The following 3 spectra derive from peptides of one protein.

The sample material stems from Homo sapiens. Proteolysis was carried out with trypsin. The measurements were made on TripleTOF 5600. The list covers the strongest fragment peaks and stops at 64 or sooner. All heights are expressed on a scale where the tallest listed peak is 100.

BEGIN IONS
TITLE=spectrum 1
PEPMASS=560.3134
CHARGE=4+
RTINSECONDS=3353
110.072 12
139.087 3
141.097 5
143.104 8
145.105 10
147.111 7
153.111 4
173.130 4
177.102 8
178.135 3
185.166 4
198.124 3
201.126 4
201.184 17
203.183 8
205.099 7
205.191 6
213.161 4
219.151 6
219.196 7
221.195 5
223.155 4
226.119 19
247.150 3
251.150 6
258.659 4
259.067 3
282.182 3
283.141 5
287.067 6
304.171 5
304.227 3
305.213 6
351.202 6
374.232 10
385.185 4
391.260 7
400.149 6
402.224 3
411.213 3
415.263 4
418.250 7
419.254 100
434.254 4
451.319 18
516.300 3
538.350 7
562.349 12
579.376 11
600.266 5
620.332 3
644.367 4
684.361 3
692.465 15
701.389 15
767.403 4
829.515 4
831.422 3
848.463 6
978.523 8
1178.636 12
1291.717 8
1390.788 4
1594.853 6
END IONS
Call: [iTRAQ8plex]-NPQGFVLSLC[Methylthio]HLQK[iTRAQ8plex] (confident, 99%)
Peaks accounted for: 451.319 [y1], 579.376 [y2], 692.465 [y3], 829.515 [y4], 415.263 [y4++], 978.523 [y5], 1178.636 [y7], 1291.717 [y8], 1390.788 [y9], 1594.853 [y11], 419.254 [b1], 516.300 [b2], 644.367 [b3], 701.389 [b4], 848.463 [b5], 562.349 [y2-NH3], 684.361 [b4-NH3], 831.422 [b5-NH3], 391.260 [a1], 173.130 [int(LS-CO)], 177.102 [int(GF-CO)], 185.166 [int(VL-CO)], 198.124 [int(PQ-CO)], 201.126 [int(LS)], 205.099 [int(GF)], 213.161 [int(VL)], 223.155 [int(HL-CO)], 226.119 [int(PQ)], 251.150 [int(HL)], 283.141 [int(PQG)], 400.149 [int(LC[Methylthio]H)], 110.072 [immonium H], 305.213 [cleaved tag]

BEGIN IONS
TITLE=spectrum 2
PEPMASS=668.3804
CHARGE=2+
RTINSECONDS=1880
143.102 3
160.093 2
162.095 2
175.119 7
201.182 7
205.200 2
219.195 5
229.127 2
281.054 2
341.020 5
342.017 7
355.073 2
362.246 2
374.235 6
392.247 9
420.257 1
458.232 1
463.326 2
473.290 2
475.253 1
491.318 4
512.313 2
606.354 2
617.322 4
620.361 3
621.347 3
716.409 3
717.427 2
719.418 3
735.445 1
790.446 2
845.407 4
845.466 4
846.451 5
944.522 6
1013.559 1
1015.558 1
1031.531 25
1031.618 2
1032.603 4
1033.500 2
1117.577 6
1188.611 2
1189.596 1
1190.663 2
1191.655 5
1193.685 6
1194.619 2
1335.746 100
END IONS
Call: [iTRAQ8plex]-SVEVAAGATAR (confident, 99%)
Peaks accounted for: 175.119 [y1], 716.409 [y8], 845.466 [y9], 944.522 [y10], 392.247 [b1], 491.318 [b2], 620.361 [b3], 719.418 [b4], 229.127 [y2-NH3], 458.232 [y5-NH3], 463.326 [a2]

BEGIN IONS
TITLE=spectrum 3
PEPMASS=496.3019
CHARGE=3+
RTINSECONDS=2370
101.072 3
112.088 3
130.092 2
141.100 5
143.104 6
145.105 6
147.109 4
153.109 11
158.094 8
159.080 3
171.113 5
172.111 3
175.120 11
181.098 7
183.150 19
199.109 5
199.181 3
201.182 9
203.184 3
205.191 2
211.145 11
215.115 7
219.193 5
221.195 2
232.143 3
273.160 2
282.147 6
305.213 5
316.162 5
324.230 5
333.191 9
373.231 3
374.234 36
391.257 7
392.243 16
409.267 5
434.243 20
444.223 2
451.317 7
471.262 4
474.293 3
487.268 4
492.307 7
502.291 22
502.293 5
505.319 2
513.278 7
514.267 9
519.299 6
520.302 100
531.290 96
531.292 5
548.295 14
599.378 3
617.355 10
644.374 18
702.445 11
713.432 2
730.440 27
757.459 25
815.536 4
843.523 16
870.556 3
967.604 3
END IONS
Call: [iTRAQ8plex]-SQPLLIPTTGR (confident, 99%)
Peaks accounted for: 175.120 [y1], 232.143 [y2], 333.191 [y3], 434.243 [y4], 531.290 [y5], 644.374 [y6], 757.459 [y7], 870.556 [y8], 967.604 [y9], 392.243 [b1], 520.302 [b2], 617.355 [b3], 730.440 [b4], 843.523 [b5], 158.094 [y1-NH3], 215.115 [y2-NH3], 316.162 [y3-NH3], 513.278 [y5-H2O], 514.267 [y5-NH3], 502.293 [b2-H2O], 492.307 [a2], 702.445 [a4], 815.536 [a5], 171.113 [int(PT-CO)], 181.098 [int(PT-H2O)], 183.150 [int(PL-CO)], 199.109 [int(PT)], 211.145 [int(PL)], 324.230 [int(PLL)], 101.072 [immonium Q], 112.088 [immonium R-NH3], 305.213 [cleaved tag]

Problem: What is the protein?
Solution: Growth factor receptor-bound protein 7 (GRB7, Q14451).

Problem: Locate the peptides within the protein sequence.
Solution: SQPLLIPTTGR (42-52), SVEVAAGATAR (115-125), NPQGFVLSLCHLQK (463-476).

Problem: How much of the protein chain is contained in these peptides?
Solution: 36 of its 532 residues (7%).